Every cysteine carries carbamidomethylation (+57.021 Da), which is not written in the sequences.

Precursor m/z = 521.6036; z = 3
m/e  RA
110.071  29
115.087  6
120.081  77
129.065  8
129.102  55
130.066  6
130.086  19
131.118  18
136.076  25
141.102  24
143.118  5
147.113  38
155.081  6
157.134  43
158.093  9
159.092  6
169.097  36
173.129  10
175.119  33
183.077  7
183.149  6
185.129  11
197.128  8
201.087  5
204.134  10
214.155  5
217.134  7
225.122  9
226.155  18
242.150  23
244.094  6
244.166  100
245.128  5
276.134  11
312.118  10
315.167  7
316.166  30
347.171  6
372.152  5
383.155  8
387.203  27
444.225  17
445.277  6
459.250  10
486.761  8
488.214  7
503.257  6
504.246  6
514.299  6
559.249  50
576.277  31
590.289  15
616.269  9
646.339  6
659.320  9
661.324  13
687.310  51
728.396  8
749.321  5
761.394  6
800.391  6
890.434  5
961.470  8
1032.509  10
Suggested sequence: AIGAFAAAESFDHKK
Conf.: 98%
Mods: none; Monoisotopic mass: 1561.7889 Da; Mass error: +0.1 ppm; Intensity explained: 34%; Bonds covered: 7 of 14; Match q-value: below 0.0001; Organism: Oryctolagus cuniculus; Precursor neutral mass: 1561.789 Da
Peak assignments: immonium F (120.081), y1-H2O (129.102), a2 (157.134), y1 (147.113), immonium H (110.071), b3 (242.150), y1-NH3 (130.086), y12²⁺ (661.324), b2 (185.129), internal GAF (276.134), y9 (1032.509), y8 (961.470), internal GAFA (347.171), y6 (761.394), a3 (214.155), y7 (890.434)

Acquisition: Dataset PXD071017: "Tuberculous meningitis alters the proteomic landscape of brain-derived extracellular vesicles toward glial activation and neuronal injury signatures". Species: Oryctolagus cuniculus. Recorded for this sample: material: brain-derived extracellular vesicles. Protein cleavage by trypsin. Source instrument: Orbitrap Exploris 240.